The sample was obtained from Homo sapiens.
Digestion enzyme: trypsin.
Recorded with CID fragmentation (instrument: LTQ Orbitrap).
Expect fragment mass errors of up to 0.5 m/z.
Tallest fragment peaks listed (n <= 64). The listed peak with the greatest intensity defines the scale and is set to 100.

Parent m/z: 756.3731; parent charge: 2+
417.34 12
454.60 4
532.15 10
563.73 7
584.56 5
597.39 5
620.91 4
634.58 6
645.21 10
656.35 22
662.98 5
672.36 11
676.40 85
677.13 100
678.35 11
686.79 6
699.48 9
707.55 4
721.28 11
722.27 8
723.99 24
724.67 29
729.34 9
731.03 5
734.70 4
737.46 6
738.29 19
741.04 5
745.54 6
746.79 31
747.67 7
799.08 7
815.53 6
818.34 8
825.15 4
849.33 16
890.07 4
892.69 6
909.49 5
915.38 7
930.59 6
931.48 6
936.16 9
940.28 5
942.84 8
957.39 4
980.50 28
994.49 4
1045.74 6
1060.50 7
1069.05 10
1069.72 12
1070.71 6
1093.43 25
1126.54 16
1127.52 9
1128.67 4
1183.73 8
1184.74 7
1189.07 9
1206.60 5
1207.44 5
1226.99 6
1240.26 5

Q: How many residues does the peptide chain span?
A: A total of 14 residues.

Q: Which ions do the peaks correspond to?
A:
- 721.28: y7
- 849.33: y8 +Q
- 980.50: y9 +M
- 1093.43: y10 +L
- 656.35: y12^2+ +AM(+15.99)
- 532.15: b5
- 1207.44: b11
- 645.21: b6-18
- 1060.50: b10-18

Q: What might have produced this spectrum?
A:
1. TVAM(+15.99)LMQSTVESAK (strong, 90%)

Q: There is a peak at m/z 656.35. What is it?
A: mz=656.35; ion=y12^2+; description=the last 12 residues (AMLMQSTVESAK), charge 2+

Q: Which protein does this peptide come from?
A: C-1-tetrahydrofolate synthase, cytoplasmic (MTHFD1, P11586), residues 279 to 292.

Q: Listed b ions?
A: b5 and b11.

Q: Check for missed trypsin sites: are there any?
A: Missed sites: 0.